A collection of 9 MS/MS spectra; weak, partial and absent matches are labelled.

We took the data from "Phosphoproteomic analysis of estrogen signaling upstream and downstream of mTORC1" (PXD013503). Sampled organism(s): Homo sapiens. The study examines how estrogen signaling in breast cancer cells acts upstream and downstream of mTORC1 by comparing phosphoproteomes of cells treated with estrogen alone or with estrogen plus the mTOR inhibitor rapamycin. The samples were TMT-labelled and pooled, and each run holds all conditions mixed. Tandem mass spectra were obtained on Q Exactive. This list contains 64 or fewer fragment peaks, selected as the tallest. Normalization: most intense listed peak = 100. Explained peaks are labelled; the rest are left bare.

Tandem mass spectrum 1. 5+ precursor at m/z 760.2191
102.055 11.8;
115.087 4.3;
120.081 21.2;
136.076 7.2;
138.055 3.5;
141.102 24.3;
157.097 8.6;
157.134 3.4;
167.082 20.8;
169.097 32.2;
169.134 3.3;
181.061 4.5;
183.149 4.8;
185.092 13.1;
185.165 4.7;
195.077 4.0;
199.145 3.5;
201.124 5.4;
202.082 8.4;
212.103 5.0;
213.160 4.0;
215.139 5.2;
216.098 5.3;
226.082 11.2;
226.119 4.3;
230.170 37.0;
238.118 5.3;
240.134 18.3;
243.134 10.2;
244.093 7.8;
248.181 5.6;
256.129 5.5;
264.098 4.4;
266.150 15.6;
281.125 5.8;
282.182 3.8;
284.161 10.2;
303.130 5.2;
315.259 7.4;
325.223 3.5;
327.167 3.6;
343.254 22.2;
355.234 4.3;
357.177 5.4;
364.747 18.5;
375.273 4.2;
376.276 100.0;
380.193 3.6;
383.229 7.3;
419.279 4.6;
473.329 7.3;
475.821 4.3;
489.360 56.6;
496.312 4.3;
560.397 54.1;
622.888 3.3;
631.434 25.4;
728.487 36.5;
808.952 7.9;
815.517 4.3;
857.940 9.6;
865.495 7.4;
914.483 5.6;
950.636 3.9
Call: unknown

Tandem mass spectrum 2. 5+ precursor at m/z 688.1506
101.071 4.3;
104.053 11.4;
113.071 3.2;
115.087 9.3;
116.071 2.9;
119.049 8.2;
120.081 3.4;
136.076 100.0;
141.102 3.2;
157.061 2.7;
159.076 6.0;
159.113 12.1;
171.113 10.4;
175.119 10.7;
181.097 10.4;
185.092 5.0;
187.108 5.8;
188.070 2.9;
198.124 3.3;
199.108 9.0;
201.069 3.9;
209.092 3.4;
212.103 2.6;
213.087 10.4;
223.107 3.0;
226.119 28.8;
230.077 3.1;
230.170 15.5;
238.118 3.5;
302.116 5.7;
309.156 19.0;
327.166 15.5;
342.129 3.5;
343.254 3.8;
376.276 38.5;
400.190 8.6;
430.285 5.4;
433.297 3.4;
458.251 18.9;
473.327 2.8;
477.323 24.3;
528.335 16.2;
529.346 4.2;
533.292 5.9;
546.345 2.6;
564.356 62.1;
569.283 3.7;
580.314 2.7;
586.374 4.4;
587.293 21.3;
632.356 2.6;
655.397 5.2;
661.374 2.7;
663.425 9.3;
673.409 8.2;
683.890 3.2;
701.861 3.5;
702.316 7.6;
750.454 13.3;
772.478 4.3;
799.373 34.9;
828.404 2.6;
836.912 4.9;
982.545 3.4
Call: unassigned

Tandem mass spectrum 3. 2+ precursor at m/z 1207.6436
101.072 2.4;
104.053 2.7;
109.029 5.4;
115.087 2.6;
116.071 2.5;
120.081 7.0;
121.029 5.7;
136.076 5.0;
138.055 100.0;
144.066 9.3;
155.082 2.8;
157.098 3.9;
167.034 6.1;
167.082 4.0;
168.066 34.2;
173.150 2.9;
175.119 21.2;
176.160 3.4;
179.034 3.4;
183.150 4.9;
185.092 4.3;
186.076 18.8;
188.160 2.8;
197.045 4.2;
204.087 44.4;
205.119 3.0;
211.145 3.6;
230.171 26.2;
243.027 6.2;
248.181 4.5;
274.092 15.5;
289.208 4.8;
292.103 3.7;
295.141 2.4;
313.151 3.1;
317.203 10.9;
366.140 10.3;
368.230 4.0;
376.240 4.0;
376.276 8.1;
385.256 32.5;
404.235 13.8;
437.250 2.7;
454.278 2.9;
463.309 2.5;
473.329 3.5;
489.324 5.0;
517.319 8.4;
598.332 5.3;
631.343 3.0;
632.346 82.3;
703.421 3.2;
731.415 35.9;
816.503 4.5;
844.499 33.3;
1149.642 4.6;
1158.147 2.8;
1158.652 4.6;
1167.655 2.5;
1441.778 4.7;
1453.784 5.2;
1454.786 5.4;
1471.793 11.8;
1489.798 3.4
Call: no peptide assigned

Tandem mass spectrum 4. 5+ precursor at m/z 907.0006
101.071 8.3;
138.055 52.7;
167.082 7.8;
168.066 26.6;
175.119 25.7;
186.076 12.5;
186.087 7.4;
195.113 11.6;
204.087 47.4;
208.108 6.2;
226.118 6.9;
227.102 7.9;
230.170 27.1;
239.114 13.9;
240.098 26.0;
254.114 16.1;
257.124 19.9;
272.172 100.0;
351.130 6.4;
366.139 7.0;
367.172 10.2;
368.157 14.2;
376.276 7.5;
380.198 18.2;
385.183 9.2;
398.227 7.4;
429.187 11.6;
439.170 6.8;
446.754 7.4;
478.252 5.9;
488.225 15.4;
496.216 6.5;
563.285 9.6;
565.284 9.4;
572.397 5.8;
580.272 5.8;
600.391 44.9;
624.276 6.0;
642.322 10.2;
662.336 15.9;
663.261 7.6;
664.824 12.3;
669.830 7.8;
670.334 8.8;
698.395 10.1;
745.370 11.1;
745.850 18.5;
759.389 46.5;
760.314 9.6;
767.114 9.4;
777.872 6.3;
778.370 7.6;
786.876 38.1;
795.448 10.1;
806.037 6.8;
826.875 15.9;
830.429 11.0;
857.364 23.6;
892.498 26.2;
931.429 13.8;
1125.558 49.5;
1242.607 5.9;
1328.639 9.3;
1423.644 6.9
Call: not identified

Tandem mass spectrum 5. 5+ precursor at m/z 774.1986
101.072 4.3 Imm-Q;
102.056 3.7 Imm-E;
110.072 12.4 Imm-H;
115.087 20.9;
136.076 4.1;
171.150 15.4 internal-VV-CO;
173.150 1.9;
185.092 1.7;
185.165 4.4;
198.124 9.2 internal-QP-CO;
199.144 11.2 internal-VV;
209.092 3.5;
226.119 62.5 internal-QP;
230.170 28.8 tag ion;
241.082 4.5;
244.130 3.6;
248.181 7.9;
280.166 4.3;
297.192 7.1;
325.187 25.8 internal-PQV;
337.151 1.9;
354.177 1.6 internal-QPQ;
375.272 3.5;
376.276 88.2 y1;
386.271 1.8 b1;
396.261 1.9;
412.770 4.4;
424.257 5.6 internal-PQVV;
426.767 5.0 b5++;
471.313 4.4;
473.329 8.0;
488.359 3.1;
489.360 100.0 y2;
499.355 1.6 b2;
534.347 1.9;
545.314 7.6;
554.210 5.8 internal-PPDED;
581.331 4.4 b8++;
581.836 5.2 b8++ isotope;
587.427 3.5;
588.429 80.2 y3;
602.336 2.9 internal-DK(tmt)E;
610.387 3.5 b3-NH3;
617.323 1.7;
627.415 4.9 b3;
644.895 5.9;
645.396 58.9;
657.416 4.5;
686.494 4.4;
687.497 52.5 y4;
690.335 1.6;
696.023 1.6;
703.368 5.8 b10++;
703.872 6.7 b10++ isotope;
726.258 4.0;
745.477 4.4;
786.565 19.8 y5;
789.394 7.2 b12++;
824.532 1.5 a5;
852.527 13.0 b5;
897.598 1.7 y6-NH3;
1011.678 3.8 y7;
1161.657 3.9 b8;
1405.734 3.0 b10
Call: (tmt)-RIQPQPPDEDGDHS(ph)DK(tmt)EDEQPQVVVLK(tmt) with an M+1 precursor
Est. probability: 99%

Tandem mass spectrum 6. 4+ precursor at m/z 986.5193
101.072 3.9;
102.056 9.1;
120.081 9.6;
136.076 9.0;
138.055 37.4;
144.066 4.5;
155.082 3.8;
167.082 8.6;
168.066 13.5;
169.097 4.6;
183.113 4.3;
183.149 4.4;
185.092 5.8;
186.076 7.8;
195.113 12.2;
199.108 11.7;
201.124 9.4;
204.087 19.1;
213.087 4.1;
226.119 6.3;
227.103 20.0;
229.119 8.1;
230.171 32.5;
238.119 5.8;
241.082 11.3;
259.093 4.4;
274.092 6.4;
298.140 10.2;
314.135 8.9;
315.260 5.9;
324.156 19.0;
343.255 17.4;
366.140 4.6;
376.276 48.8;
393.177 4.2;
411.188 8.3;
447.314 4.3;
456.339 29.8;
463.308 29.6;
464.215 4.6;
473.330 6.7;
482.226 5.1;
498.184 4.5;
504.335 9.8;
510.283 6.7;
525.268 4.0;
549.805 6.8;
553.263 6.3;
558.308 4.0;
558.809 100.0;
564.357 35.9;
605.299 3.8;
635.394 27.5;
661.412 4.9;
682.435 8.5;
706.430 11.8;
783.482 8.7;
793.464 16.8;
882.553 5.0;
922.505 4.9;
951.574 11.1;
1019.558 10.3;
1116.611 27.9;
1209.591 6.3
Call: unknown

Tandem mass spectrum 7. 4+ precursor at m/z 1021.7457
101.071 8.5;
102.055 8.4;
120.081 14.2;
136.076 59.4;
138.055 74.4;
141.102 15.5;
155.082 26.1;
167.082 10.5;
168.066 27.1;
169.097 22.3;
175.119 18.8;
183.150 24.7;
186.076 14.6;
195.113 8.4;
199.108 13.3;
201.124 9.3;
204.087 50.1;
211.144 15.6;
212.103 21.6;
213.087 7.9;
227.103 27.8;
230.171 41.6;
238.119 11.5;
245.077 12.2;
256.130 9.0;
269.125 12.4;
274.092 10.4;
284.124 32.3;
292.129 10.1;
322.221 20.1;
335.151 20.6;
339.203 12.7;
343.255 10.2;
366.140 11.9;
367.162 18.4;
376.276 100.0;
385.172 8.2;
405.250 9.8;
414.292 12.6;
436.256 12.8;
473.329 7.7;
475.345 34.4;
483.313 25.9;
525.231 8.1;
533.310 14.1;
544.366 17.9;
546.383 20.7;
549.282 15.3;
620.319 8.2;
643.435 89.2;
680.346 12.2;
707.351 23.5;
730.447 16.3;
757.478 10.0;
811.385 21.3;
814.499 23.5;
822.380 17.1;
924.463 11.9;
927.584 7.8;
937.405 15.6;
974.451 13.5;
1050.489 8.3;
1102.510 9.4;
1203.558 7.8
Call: unknown

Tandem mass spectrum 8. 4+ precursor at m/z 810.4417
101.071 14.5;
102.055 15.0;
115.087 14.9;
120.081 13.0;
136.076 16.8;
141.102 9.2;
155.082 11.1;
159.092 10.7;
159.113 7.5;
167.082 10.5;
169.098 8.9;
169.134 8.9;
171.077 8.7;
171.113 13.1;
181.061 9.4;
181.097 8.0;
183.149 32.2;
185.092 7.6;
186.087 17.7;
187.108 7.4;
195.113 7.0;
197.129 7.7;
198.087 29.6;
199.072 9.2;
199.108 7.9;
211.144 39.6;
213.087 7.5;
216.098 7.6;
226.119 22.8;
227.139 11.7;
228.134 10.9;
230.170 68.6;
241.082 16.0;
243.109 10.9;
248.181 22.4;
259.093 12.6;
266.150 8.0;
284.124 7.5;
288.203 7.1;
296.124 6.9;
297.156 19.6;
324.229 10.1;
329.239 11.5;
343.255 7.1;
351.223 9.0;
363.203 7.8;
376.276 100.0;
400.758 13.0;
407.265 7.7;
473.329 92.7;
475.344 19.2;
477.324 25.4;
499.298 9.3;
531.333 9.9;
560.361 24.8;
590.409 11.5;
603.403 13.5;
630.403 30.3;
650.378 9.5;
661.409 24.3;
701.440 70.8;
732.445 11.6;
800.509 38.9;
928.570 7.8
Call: no confident match

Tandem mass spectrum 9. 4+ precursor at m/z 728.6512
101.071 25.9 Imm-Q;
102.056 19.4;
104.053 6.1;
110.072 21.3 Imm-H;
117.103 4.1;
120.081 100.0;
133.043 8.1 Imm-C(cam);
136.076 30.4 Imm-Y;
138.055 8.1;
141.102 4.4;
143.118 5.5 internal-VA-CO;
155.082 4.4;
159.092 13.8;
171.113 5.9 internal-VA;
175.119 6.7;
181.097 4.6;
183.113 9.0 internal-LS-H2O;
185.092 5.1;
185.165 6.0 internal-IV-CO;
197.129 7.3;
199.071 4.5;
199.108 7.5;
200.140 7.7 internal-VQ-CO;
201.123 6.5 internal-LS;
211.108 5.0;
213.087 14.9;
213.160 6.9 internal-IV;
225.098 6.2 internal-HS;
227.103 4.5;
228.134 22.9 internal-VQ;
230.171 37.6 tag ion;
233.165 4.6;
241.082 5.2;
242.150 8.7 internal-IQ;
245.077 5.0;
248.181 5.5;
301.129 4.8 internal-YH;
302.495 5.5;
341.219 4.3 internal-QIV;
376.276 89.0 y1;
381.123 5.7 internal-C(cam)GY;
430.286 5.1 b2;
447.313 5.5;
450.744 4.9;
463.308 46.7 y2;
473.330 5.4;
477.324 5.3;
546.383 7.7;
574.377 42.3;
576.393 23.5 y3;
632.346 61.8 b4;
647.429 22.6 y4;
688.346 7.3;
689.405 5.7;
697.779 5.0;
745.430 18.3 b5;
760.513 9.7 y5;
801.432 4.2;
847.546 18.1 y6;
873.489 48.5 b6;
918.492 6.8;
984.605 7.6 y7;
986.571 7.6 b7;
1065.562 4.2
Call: (tmt)-SLSDIQIVQVAC(cam)GYYHSLALSK(tmt) with an M+1 precursor
Est. probability: 99%